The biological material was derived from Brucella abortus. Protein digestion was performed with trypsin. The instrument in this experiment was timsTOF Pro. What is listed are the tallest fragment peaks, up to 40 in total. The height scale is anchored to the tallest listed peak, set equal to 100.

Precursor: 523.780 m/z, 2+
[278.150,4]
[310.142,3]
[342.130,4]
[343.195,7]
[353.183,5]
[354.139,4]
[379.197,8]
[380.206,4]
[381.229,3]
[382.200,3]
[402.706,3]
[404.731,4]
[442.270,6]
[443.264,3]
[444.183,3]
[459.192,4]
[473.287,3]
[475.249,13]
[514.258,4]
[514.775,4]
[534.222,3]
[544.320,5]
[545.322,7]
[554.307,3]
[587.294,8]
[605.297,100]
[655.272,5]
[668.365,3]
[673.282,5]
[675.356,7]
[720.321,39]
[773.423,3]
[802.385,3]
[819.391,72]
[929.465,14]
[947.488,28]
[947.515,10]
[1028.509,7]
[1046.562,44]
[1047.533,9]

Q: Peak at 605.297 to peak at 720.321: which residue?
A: Subtraction gives 115.024, which matches the residue mass of aspartate (D) (115.027).

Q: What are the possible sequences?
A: VKVDPETMK [confident]

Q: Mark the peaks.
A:
ion	m/z
y5+	605.297
y7+	819.391
y6+	720.321
y8+	947.488
y8-H2O+	929.465
y5-H2O+	587.294
y3+	379.197
internal KVD	343.195
b4+	442.270
p-H2O++	514.775
internal DPE	342.130
y2+	278.150
internal PETM	459.192
b6+	668.365